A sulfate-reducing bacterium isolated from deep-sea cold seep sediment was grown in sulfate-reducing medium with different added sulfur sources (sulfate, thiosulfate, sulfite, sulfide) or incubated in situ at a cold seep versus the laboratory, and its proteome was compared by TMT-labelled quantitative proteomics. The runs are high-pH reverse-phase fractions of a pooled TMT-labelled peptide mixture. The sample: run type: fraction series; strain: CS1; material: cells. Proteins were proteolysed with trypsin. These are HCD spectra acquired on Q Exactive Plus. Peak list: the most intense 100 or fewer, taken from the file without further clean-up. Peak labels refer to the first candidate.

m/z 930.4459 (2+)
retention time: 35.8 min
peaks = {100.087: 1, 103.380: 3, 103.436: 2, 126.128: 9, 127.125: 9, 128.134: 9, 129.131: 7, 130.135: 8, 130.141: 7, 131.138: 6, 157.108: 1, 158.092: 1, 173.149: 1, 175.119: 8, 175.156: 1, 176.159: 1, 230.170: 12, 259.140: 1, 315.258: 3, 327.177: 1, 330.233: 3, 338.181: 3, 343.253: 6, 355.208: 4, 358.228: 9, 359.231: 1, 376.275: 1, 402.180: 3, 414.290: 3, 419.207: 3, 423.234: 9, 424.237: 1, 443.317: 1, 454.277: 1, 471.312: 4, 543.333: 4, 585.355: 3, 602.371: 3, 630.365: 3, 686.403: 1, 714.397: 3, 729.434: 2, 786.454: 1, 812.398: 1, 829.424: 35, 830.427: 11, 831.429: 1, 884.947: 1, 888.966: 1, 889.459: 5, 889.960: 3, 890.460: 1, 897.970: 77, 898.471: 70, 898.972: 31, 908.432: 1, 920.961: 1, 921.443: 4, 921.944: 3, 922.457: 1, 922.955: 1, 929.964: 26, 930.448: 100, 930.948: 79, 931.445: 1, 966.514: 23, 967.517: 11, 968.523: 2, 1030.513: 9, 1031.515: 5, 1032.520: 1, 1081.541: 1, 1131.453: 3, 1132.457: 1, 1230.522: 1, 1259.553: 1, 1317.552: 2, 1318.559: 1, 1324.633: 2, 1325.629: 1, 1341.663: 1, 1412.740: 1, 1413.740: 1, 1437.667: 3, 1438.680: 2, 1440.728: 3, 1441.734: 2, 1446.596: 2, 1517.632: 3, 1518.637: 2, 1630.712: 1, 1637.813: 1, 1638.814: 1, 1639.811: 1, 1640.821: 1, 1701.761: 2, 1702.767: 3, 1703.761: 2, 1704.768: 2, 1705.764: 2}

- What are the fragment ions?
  [(175.119, "y1 +R"), (423.234, "y3 +FT"), (1131.453, "y10"), (1230.522, "y11 +V"), (1317.552, "y12 +S"), (1446.596, "y13 +E"), (1517.632, "y14 +A"), (343.253, "b1 +[+229.1629]-L"), (414.290, "b2 +A"), (543.333, "b3 +E"), (630.365, "b4 +S"), (729.434, "b5 +V"), (786.454, "b6 +G"), (157.108, "y1-H2O"), (158.092, "y1-NH3"), (259.140, "y2-NH3"), (315.258, "a1"), (602.371, "a4"), (921.443, "precursor-H2O(2+)"), (930.448, "precursor(2+)"), (230.170, "intact tag"), (126.128, "reporter"), (127.125, "reporter"), (128.134, "reporter"), (129.131, "reporter"), (130.135, "reporter"), (130.141, "reporter"), (131.138, "reporter"), (424.237, "y3 iso1"), (921.944, "precursor-H2O(2+) iso1"), (930.948, "precursor(2+) iso1"), (931.445, "precursor(2+) iso2"), (1132.457, "y10 iso1"), (1318.559, "y12 iso1"), (1518.637, "y14 iso1")]

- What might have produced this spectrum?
  [+229.1629]-LAESVGSC[+57.0215]SAMDFTR
Match confidence: confident
Other candidates: none
Likely interfering peptide: [+229.1629]-QLNEDPWTQVPM[+15.9949]R/2 at m/z 929.97, with y3 419.207, b2 471.312, b3 585.355, b4 714.397, b5 829.424, y8 1030.513, b9 1341.663, b10 1440.728